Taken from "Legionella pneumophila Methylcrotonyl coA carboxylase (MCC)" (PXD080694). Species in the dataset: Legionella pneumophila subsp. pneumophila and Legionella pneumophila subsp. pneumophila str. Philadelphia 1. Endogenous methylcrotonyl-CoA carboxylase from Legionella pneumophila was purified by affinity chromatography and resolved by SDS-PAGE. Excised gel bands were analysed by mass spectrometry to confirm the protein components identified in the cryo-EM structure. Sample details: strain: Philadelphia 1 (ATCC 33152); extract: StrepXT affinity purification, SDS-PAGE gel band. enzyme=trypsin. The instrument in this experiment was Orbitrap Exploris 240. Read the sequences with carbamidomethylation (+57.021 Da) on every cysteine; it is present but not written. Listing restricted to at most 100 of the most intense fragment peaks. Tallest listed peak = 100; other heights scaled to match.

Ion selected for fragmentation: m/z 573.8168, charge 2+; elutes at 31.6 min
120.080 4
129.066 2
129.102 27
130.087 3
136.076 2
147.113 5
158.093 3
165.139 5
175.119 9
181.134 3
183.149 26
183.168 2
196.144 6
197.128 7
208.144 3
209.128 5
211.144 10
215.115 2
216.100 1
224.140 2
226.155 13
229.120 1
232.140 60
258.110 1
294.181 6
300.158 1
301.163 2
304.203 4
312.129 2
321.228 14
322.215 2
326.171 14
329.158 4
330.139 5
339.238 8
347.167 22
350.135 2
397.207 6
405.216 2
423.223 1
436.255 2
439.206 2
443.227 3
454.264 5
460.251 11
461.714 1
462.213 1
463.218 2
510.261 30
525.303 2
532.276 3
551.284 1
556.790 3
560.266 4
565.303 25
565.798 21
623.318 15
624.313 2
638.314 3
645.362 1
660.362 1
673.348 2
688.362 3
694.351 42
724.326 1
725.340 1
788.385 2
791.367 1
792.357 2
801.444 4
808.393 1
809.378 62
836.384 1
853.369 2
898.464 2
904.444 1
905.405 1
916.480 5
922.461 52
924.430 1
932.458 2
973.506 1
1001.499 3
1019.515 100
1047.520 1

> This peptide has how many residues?
10 residues in total.

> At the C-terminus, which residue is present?
R = arginine.

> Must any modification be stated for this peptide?
Nope.

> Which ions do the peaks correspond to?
{"175.119": "y1", "232.140": "y2", "808.393": "y7", "226.155": "b2", "339.238": "b3", "454.264": "b4", "525.303": "b5", "688.362": "b6", "801.444": "b7", "158.093": "y1-NH3", "215.115": "y2-NH3", "329.158": "y3-NH3", "791.367": "y7-NH3", "904.444": "y8-NH3", "1001.499": "y9-NH3", "208.144": "b2-H2O", "209.128": "b2-NH3", "321.228": "b3-H2O", "322.215": "b3-NH3", "436.255": "b4-H2O", "898.464": "b8-NH3", "565.303": "parent-NH3 2+", "326.171": "internal PLD", "350.135": "internal DAY", "397.207": "internal PLDA", "463.218": "internal LDAY", "560.266": "internal PLDAY", "136.076": "immonium Y"}

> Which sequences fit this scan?
KPLDAYLNGR [confident]

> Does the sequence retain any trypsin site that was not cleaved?
Missed sites: 0.

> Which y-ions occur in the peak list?
y1, y2 and y7.

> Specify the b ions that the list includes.
b2, b3, b4, b5, b6 and b7.

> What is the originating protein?
Biotin carboxylase (lpg2664, Q5ZS55, Legionella pneumophila), residues 54 to 63.